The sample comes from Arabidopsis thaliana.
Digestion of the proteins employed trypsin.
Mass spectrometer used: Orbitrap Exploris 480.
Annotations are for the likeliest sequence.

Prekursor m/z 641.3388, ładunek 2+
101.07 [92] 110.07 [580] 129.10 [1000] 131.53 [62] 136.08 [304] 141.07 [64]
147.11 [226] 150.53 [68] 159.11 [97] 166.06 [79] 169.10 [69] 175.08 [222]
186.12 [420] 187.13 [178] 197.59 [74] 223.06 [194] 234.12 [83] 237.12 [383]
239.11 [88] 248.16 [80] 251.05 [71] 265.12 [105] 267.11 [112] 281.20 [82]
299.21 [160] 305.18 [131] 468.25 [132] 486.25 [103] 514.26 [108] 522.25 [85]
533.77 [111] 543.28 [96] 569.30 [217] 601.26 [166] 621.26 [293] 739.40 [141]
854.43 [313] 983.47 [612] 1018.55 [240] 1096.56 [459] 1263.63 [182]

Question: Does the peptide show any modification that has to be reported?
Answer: No, none to report.

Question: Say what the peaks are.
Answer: y1 147.11, y2 248.16, y3 305.18, y4 468.25, y5 569.30, y7 739.40, y8 854.43, y9 983.47, y10 1096.56, b2 186.12, b3 299.21, b5 543.28, y1-H2O 129.10, b2-NH3 169.10, b3-H2O 281.20, internal-TY-CO 237.12, internal-TY 265.12, internal-KLED 486.25, immonium Y 136.08

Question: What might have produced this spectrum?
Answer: GKLEDAVTYGTK (99%)

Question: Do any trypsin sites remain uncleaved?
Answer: Yes, 1; the enzyme did not cut after K2.